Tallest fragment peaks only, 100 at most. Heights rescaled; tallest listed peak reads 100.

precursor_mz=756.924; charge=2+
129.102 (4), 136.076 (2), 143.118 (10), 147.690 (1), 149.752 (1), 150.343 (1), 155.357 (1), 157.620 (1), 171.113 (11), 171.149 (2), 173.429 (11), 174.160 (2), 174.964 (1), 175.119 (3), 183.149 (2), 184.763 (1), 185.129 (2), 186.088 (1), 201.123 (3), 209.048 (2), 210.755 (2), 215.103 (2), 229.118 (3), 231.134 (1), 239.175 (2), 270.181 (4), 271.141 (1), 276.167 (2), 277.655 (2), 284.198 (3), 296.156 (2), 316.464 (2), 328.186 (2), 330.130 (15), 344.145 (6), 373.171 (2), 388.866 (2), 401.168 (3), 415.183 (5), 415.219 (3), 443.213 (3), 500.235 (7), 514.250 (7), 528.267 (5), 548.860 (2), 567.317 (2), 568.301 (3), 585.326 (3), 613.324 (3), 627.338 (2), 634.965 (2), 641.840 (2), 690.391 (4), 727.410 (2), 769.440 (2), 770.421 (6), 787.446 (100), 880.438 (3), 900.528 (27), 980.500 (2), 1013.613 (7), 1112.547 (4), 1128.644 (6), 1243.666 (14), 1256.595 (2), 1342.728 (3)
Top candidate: AVVDDILPPAFVTR, probability 0.99
Mods: none | Backbone bonds with an ion: 9 of 13 | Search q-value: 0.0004 | Measured neutral mass: 1511.833 Da
Annotation:
143.118 → a2
171.113 → b2
175.119 → y1
201.123 → internal-VT
215.103 → internal-VD
229.118 → internal-DI
270.181 → b3
276.167 → y2
330.130 → internal-VDD
344.145 → internal-DDI
443.213 → internal-VDDI
500.235 → b5
585.326 → a6
613.324 → b6
690.391 → y6
769.440 → y7-H2O
770.421 → y7-NH3
787.446 → y7
900.528 → y8
1013.613 → y9
1128.644 → y10
1243.666 → y11
1342.728 → y12

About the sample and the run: The protein sample was treated with trypsin for digestion. Tandem mass spectra were obtained on Orbitrap Fusion by means of HCD fragmentation.